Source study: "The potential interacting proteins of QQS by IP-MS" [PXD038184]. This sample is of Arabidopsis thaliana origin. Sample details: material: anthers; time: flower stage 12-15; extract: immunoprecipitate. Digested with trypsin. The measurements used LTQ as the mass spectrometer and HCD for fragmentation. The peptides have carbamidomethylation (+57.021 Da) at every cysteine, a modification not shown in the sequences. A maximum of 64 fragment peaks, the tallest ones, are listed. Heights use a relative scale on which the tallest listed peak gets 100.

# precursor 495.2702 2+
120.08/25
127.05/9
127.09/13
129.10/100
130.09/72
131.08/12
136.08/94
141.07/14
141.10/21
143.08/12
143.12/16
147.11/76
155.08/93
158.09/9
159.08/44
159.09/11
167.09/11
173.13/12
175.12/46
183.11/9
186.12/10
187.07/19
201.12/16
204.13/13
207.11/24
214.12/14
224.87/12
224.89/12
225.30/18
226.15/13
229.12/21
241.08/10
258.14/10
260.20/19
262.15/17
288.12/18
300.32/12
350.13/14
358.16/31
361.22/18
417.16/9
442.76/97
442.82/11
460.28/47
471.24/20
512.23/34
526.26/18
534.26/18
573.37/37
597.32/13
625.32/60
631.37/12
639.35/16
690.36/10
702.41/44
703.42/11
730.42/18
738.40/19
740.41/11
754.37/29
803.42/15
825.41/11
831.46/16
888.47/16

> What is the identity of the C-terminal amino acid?
Residue: arginine (R).

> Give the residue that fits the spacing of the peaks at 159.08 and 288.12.
Spacing 129.04 -> glutamate (E), residue mass 129.04.

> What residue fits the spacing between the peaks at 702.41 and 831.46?
Subtraction gives 129.05, which matches the residue mass of glutamate (E) (129.04).

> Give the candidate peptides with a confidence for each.
TGEEIVVSR - high, 90%

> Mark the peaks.
175.12 -> y1 | 262.15 -> y2 | 361.22 -> y3 | 460.28 -> y4 | 573.37 -> y5 | 702.41 -> y6 | 831.46 -> y7 | 888.47 -> y8 | 159.08 -> b2 | 288.12 -> b3 | 417.16 -> b4 | 158.09 -> y1-NH3 | 141.07 -> b2-H2O | 512.23 -> b5-H2O | 131.08 -> a2 | 471.24 -> internal EEIV

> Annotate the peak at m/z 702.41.
Ion: y6. m/z: 702.41. Corresponds to the last 6 residues (EIVVSR), charge 1+.

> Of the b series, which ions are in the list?
b2, b3 and b4.